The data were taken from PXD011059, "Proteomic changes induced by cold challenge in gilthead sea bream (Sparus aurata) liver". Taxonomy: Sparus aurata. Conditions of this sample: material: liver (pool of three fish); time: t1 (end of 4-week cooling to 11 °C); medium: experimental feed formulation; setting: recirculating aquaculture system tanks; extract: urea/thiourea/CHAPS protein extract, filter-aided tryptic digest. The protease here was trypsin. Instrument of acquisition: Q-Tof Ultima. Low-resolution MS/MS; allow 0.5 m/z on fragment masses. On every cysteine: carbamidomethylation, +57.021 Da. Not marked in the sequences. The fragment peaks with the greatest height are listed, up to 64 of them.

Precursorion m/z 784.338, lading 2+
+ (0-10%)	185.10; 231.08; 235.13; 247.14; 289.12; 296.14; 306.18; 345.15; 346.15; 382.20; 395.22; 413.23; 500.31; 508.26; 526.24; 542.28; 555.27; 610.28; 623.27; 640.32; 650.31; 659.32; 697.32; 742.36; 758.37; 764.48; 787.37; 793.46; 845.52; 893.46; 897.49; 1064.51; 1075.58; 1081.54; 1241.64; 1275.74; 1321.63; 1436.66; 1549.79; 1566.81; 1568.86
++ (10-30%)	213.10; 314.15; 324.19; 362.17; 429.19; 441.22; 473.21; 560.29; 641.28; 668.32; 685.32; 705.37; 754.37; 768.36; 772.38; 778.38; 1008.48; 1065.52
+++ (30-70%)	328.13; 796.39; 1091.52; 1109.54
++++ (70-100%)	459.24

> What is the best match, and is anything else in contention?
VSHPSCQPDTPDDL, probability 0.99

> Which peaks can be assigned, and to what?
247.14 y2; 296.14 a3; 306.18 b3-18; 324.19 b3; 345.15 y3-17; 362.17 y3; 441.22 y4-18; 459.24 y4; 508.26 b5; 542.28 y5-18; 555.27 b10^2+; 560.29 y5; 640.32 a6; 650.31 b6-18; 668.32 b6; 754.37 y7-18; 768.36 a7; 772.38 y7; 778.38 b7-18; 796.39 b7; 893.46 b8; 1008.48 b9; 1081.54 a10; 1091.52 b10-18; 1109.54 b10; 1321.63 b12; 1436.66 b13

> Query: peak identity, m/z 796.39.
For m/z 796.39, the assignment is b7: the first 7 residues (VSHPSCQ), charge 1+.

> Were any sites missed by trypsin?
Missed sites: 0.

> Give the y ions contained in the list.
y2, y3, y4, y5 and y7.